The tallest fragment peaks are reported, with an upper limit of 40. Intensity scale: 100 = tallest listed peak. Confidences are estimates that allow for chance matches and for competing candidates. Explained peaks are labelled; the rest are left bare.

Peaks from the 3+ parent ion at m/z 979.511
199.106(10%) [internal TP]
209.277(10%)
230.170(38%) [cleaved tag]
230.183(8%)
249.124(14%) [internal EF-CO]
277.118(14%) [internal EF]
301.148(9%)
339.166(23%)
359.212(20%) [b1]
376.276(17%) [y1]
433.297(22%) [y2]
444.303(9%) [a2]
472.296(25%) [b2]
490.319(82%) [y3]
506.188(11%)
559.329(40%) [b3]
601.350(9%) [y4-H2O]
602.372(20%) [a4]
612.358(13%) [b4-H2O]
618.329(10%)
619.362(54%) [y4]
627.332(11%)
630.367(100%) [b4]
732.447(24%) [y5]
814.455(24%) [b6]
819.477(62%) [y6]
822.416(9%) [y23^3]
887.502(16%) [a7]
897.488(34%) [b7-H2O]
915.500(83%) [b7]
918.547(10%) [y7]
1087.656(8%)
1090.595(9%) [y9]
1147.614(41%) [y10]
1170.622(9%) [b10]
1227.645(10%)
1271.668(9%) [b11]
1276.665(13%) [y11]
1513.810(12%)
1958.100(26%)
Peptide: [TMT6plex]-ELSAPSTPTGTLEFEGGDVSLEGGK[TMT6plex] [secure, 99%]
Mods: a TMT 6/10/11-plex tag on the N-terminus and a TMT 6/10/11-plex tag on K25
Elemental formula: C122[13C]8H208N28[15N]2O46
Theoretical neutral mass: 2935.5068 Da
Matched intensity: 86%
Cleavages seen: 18 of 24
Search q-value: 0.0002
Protein match: AHNAK nucleoprotein (AHNAK, A0A8C0MJ24)
Residues: 6039-6063
Taxon: Canis lupus
Neutral mass: 2935.511 Da

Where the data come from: The biological material was derived from Canis lupus familiaris. Sample details: strain: MDCK-II. Proteins were cut into peptides with trypsin. Instrument = Orbitrap Fusion Lumos.